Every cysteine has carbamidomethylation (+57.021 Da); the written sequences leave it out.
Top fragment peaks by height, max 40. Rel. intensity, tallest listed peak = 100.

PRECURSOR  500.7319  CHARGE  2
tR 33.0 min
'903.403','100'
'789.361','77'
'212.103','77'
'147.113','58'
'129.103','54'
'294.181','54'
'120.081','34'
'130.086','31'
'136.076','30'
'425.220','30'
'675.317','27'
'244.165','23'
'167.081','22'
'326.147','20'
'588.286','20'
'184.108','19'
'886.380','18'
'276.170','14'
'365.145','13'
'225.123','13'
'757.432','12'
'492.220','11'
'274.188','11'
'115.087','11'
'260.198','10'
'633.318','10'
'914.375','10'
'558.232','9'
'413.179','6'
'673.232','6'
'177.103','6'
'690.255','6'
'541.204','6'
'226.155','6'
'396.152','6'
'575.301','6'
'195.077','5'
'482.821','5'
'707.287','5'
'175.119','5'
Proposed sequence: PNNSYMFK (near certain, 99%)
PTMs: none
Elemental formula: C45H65N11O13S
Calculated monoisotopic mass: 999.4484 Da
Backbone bonds with an ion: 7 of 7
Observed mass: 999.449 Da
Order not fixed by the main ion series: none
Ion assignments: 147.113 is y1 +K, 294.181 is y2 +F, 425.220 is y3 +M, 588.286 is y4 +Y, 675.317 is y5 +S, 789.361 is y6 +N, 903.403 is y7 +N, 212.103 is b2 +PN, 326.147 is b3 +N, 413.179 is b4 +S, 707.287 is b6 +YM, 129.103 is y1-H2O, 130.086 is y1-NH3, 276.170 is y2-H2O, 886.380 is y7-NH3, 195.077 is b2-NH3, 396.152 is b4-NH3, 558.232 is b5-H2O, 690.255 is b6-NH3, 184.108 is a2, 492.220 is parent-NH3(2+), 365.145 is internal-NSY, 120.081 is immonium F, 136.076 is immonium Y

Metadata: The sample is from Homo sapiens. The proteins underwent trypsin digestion. Frag. method: HCD.